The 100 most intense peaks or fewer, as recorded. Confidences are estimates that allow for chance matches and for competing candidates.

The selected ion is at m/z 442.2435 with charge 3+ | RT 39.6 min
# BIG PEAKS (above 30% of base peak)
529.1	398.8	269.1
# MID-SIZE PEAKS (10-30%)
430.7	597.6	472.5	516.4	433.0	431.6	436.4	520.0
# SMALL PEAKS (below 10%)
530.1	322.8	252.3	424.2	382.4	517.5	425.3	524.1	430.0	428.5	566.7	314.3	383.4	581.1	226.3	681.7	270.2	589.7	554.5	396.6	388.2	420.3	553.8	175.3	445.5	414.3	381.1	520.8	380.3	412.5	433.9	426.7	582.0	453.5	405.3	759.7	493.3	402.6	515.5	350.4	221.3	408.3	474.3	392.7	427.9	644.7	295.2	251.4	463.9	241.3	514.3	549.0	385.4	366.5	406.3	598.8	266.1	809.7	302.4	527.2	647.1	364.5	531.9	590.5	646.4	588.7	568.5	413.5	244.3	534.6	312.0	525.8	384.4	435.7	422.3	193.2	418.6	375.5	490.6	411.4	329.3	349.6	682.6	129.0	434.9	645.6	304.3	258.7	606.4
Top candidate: MHLAIDKAGNVR, probability 0.99
Modified residues: none; Molecular formula: C56H97N19O16S; Monoisotopic mass: 1323.7081 Da; Share of listed intensity explained: 49%; Observed mass: 1323.709 Da; Peptide ends: one end was not made by the enzyme; Order taken from the database: I5-D6, A8-G9, N10-V11
Peak labels:
* 175.3 = y1
* 388.2 = y3
* 516.4 = y5
* 322.8 = y6++
* 472.5 = y9++
* 529.1 = y10++
* 597.6 = y11++
* 398.8 = y11+++
* 269.1 = b2
* 382.4 = b3
* 453.5 = b4
* 520.0 = y10-H2O++
* 436.4 = p-H2O+++
* 517.5 = y5 M+1

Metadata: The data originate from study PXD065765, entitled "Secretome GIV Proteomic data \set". The sample originates from Grouper iridovirus. Sample details: strain: grouper kidney (GK) cell line; material: culture supernatant (secretome); treatment: Grouper iridovirus infection; dose: MOI 0.1; time: 24 hours post infection; extract: 0.1 µm filtered, 3 kDa concentrated supernatant proteins. The protein sample was treated with trypsin for digestion. Spectra from LTQ Orbitrap Velos, fragmentation method CID. Fragment m/z values are accurate only to about 0.5.